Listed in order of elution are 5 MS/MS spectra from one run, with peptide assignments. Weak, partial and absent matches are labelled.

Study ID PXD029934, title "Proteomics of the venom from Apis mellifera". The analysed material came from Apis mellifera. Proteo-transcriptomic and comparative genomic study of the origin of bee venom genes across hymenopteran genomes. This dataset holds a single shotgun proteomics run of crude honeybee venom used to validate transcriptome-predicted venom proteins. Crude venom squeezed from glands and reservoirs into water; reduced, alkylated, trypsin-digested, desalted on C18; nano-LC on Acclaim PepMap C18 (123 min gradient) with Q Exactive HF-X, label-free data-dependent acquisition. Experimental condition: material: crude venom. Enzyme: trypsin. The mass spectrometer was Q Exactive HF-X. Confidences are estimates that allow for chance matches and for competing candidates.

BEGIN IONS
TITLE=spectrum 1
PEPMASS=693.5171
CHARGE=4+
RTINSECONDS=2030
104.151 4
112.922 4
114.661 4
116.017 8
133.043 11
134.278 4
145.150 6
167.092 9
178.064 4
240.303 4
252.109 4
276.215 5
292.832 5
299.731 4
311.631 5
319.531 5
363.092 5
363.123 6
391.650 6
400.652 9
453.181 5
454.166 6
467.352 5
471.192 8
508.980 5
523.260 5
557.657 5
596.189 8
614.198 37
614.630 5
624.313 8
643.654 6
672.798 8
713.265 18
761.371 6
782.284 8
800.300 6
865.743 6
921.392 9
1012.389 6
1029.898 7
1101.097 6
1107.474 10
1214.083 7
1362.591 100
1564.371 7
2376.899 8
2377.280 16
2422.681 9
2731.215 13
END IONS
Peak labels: 523.260 y4 | 624.313 y5 | 761.371 y6 | 921.392 y7 | 1107.474 y8 | 1362.591 y11 | 1029.898 y17 2+ | 252.109 b2 | 454.166 b4 | 614.198 b5 | 713.265 b6 | 800.300 b7 | 400.652 b7 2+ | 672.798 y11-H2O 2+ | 596.189 b5-H2O | 782.284 b7-H2O | 391.650 b7-H2O 2+ | 167.092 a1 | 133.043 imm C(cam)
Matches:
  (cam)-HGDSC(cam)VSSSDC(cam)C(cam)PGTWC(cam)HTYANR | uncertain, 40%
  H(cam)GDSC(cam)VSSSDC(cam)C(cam)PGTWC(cam)HTYANR | outside chance, 30%

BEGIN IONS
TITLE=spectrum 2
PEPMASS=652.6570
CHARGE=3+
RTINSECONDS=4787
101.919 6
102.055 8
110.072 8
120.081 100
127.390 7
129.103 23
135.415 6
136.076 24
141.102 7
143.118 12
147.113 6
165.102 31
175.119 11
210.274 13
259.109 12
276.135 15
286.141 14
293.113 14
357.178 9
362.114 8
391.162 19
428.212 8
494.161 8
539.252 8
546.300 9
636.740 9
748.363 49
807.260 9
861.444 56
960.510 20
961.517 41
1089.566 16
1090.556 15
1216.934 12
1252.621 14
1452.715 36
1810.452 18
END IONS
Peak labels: 175.119 y1 | 546.300 y4 | 748.363 y6 | 861.444 y7 | 960.510 y8 | 1252.621 y10 | 276.135 b2 | 391.162 b3 | 259.109 b2-NH3 | 286.141 DLG internal | 293.113 YE internal | 357.178 QDL internal | 102.055 imm E | 120.081 imm F | 136.076 imm Y | 961.517 y8 isotope
Matches:
  FQDLGAAYEVLSDNEKR as its M+1 isotope | secure, 99%
Modifications: none; Calculated monoisotopic mass: 1953.9432 Da; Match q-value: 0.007; Order taken from the database: F1-Q2, L4-A7, Y8-E9, S12-D13, N14-K16

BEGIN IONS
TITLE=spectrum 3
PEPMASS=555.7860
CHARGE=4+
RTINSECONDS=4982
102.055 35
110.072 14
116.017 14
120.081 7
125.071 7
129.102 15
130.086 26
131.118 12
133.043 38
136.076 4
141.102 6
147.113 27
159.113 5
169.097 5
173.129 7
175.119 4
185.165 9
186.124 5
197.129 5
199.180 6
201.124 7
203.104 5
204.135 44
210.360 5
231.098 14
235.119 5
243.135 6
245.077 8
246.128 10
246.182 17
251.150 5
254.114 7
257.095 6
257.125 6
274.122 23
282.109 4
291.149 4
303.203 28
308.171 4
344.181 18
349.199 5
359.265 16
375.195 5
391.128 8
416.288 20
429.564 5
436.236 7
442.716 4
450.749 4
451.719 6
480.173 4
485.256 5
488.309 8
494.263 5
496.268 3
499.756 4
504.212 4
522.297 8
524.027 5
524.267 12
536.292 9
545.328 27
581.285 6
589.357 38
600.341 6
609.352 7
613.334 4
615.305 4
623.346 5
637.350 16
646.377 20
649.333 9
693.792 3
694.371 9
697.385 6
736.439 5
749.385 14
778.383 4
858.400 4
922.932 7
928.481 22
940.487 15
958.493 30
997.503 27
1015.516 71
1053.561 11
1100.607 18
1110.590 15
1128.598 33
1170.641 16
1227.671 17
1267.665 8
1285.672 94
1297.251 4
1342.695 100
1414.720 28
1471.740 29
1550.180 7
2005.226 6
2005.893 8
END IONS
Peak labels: 147.113 y1 | 246.182 y2 | 359.265 y3 | 488.309 y4 | 589.357 y5 | 749.385 y6 | 375.195 y6 2+ | 274.122 b2 | 524.267 b4 | 637.350 b5 | 436.236 b7 2+ | 958.493 b8 | 536.292 b9 2+ | 1170.641 b10 | 1285.672 b11 | 1471.740 b12 | 129.102 y1-H2O | 130.086 y1-NH3 | 940.487 b8-H2O | 1053.561 b9-H2O | 1267.665 b11-H2O | 246.128 a2 | 496.268 a4 | 609.352 a5 | 344.181 TEL internal | 391.128 C(cam)TE internal | 504.212 C(cam)TEL internal | 649.333 PHSLVD internal | 102.055 imm E | 110.072 imm H | 133.043 imm C(cam)
Matches:
  LC(cam)IHLPHSLVDE(cam)C(cam)TELVK | outside chance, 25%
  LC(cam)IH(cam)LPHSLVDEC(cam)TELVK | outside chance, 20%
  LC(cam)IHLPH(cam)SLVDEC(cam)TELVK | outside chance, 15%
  LC(cam)IHLPHSLVD(cam)EC(cam)TELVK | outside chance, 10%

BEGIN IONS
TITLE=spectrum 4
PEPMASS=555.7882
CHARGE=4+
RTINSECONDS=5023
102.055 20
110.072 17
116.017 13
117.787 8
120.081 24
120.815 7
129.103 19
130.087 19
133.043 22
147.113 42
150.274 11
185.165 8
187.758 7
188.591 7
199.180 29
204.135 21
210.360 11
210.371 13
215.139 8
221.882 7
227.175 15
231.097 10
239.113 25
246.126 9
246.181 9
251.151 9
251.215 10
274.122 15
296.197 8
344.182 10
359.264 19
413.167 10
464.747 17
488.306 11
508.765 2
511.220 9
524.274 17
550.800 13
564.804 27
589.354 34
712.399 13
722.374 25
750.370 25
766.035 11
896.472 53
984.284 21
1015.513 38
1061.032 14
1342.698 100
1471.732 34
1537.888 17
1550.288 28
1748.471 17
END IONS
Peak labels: 147.113 y1 | 246.181 y2 | 359.264 y3 | 488.306 y4 | 589.354 y5 | 274.122 b2 | 464.747 b7 2+ | 1015.513 b8 | 564.804 b9 2+ | 1342.698 b11 | 1471.732 b12 | 129.103 y1-H2O | 130.087 y1-NH3 | 246.126 a2 | 231.097 TE internal | 251.151 IH internal | 344.182 TEL internal | 102.055 imm E | 110.072 imm H | 133.043 imm C(cam)
Matches:
  LC(cam)IHLPH(cam)SLVDEC(cam)TELVK | outside chance, 30%
  LC(cam)IH(cam)LPHSLVDEC(cam)TELVK | outside chance, 5%

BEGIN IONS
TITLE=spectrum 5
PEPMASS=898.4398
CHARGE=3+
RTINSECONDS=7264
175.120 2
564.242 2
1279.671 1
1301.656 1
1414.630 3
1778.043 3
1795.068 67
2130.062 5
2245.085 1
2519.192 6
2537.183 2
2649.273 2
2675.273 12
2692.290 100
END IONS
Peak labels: 175.120 y1 | 1279.671 y10 | 2130.062 y17 | 2245.085 y18 | 2537.183 y20 | 564.242 b4 | 1414.630 b11 | 2519.192 b20
Matches:
  RYEDNIFLPEDC(cam)LLFTIELDR with a sodium ion in place of a proton (+21.982 Da); the site is not settled | uncertain, 40%